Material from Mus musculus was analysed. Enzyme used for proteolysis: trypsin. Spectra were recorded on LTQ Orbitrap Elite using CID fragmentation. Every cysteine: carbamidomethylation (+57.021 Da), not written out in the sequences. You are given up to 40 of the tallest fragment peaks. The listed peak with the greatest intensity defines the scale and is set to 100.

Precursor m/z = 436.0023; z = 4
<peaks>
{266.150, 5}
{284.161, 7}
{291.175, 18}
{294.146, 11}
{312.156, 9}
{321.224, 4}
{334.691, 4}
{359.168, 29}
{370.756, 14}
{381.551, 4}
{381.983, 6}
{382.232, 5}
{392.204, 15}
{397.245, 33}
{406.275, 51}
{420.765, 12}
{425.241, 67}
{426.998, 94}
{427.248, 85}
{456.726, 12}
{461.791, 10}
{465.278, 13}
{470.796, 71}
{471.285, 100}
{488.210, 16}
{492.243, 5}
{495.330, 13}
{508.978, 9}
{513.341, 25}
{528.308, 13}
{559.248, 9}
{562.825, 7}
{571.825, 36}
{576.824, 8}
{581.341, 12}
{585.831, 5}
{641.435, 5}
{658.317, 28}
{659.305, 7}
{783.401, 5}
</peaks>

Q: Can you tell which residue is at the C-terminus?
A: Lysine (K)

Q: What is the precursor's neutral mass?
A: 1739.980 Da [(m/z − 1.00728) × 4].

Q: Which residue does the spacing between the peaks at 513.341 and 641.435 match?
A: Delta = 128.094; match: lysine (K) (residue mass 128.095).

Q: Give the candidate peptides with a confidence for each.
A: ESILRSDEAVKPLGVK
ID confidence: 99%
Close rivals: none

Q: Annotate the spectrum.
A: y13(3+) (471.285); y9(2+) (470.796); b4-18 (425.241); y8(2+) (406.275); y11(2+) (571.825); RSD internal (359.168); y5 (513.341); b5-18(2+) (291.175); RSDE internal (488.210); b7-18(2+) (392.204); y7(2+) (370.756); y10(2+) (528.308); b5-18 (581.341); b8-18(2+) (456.726); y9-18(2+) (461.791); b3-18 (312.156); y14(3+) (508.978); y11-18(2+) (562.825); y14(4+) (381.983); y6 (641.435); b9-18(2+) (492.243); y14(4+)+i (382.232); b7-18 (783.401); y6(2+) (321.224); b6-18(2+) (334.691); y11(3+) (381.551)